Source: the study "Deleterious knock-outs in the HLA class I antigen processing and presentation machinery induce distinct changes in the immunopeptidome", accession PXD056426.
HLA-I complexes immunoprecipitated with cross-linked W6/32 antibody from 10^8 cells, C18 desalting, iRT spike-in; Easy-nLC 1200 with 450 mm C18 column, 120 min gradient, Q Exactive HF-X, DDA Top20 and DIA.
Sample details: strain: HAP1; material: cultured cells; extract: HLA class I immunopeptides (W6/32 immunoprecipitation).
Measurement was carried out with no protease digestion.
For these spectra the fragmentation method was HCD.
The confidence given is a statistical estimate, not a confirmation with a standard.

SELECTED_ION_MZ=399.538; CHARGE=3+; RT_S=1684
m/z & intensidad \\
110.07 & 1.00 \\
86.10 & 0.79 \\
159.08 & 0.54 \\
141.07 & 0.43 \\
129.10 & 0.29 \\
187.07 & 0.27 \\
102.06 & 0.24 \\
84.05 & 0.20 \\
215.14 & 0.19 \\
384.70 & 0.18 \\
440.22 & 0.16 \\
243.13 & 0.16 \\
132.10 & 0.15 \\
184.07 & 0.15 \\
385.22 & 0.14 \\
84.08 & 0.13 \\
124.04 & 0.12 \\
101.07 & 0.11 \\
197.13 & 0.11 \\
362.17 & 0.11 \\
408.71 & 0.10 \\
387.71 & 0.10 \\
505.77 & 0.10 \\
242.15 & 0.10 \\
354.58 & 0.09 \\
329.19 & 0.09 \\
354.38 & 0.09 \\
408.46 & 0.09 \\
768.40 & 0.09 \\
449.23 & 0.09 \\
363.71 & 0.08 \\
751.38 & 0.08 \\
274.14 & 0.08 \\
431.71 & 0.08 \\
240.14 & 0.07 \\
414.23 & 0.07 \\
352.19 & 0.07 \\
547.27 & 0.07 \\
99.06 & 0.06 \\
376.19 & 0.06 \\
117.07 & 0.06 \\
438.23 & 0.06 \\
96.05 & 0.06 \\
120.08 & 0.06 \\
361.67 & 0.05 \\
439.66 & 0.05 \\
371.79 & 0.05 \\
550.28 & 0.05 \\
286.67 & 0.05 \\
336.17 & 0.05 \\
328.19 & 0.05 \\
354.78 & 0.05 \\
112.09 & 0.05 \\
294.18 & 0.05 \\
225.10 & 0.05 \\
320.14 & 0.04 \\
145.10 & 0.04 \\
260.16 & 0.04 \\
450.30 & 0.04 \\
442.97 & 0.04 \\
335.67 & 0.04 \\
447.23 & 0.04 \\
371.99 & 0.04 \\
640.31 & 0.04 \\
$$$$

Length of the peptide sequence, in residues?
The peptide is 10 residues long.

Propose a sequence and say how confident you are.
GELEKENHQL (near certain, 99%)

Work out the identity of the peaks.
- y1 +L, 132.10
- y2 +Q, 260.16
- y5 +ENH, 640.31
- y6 +K, 768.40
- y6²⁺, 384.70
- y7²⁺ +E, 449.23
- y8²⁺ +L, 505.77
- b2 +GE, 187.07
- y2-H2O, 242.15
- y2-NH3, 243.13
- y6-NH3, 751.38
- y6-NH3²⁺, 376.19
- y7-H2O²⁺, 440.22
- a2, 159.08
- imm(E-H2O), 84.05
- imm(K-NH3), 84.08
- imm(L/I), 86.10
- imm(Q), 101.07
- imm(E), 102.06
- imm(H), 110.07

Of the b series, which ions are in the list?
b2.

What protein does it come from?
Protein Daple (CCDC88C, Q9P219), residues 497 to 506.